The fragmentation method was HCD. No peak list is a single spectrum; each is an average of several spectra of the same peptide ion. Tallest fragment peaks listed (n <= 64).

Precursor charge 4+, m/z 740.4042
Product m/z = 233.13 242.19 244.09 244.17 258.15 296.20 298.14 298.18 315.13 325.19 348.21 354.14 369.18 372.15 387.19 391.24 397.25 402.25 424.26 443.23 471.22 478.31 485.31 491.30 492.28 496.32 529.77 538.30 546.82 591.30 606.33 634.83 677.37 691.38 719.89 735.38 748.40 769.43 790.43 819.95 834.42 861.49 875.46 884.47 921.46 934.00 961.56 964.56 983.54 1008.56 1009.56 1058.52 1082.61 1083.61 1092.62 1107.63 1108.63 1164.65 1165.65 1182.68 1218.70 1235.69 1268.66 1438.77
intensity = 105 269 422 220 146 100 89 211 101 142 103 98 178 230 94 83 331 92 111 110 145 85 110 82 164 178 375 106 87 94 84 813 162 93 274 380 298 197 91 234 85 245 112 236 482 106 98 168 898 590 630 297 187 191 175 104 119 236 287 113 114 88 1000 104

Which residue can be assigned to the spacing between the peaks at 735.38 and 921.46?
The separation is 186.08, consistent with tryptophan (W) at residue mass 186.08.

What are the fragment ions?
402.25 = y4; 735.38 = y7; 921.46 = y8; 1058.52 = y9; 529.77 = y9++; 1268.66 = y11; 634.83 = y11++; 691.38 = y12++; 1438.77 = y13; 719.89 = y13++; 769.43 = y14++; 819.95 = y15++; 884.47 = y16++; 934.00 = y17++; 242.19 = b2; 964.56 = b9; 1092.62 = b10; 546.82 = b10++; 875.46 = y16-H2O++; 538.30 = b10-NH3++; 258.15 = internal TVG; 325.19 = internal PLN; 348.21 = internal PIH; 387.19 = internal ETVG; 424.26 = internal PLNV; 591.30 = internal PIHWG

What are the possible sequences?
LKPLNVNGQQVETVGIPIHWGFEGVAR, 0.99

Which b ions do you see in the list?
b2, b9 and b10.

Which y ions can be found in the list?
y4, y7, y8, y9, y11, y12, y13, y14, y15, y16 and y17.